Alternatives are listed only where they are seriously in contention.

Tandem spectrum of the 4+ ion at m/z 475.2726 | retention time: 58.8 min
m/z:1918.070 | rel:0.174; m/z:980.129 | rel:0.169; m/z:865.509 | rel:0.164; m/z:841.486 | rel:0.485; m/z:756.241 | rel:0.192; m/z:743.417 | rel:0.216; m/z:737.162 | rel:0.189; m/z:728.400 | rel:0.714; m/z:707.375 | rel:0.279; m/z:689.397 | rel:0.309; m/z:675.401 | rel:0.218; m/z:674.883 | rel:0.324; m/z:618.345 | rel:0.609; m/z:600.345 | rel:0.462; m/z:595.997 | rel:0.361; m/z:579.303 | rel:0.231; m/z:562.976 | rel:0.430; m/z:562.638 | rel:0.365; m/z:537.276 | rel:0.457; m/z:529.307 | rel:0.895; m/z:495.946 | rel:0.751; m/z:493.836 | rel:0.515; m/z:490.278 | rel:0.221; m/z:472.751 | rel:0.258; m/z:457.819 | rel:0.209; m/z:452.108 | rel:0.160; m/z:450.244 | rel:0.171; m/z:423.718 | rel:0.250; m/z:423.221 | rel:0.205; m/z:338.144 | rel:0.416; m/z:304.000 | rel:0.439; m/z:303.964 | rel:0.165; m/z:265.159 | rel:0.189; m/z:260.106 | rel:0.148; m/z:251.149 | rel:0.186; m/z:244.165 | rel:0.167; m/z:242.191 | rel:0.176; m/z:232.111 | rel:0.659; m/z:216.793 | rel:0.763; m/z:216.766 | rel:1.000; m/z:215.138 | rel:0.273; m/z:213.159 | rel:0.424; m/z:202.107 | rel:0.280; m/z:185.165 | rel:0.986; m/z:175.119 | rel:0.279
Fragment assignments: 175.119 is y(1); 529.307 is y(5); 265.159 is y(5)^2; 600.345 is y(6); 728.400 is y(7); 841.486 is y(8); 618.345 is y(12)^2; 674.883 is y(13)^2; 743.417 is y(14)^2; 495.946 is y(14)^3; 562.638 is y(16)^3; 213.159 is b(2); 185.165 is a(2); 215.138 is int. LT; 251.149 is int. HL; 338.144 is int. AEH; 450.244 is int. HLQA; 562.976 is y(16)^3 isotope
Candidates, best first: {"LVAEHLTGVHLQAPVSAR": "secure, 99%"}
Mods: none | Elemental formula: C84H140N26O24 | Precursor error: +4.2 ppm | Intensity explained: 49% | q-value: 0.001 | From protein: Pyruvate dehydrogenase [acetyl-transferring]-phosphatase 2, mitochondrial isoform X1 (pdp2, A0AC58HUK6) | Location: 428-445 | Observed mass: 1897.061 Da | Stretches of unproven order: L1-V2, A3-E4, T7-H10, P14-A17

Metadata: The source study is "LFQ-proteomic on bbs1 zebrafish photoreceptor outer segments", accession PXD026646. Sampled organism(s): Danio rerio. Sample details: material: photoreceptor outer segments (retina); genotype: bbs1 knockout; time: adult, 5 months; extract: sucrose gradient enriched outer segments. The digest was prepared with trypsin. Fragmentation: HCD; instrument: Q Exactive HF.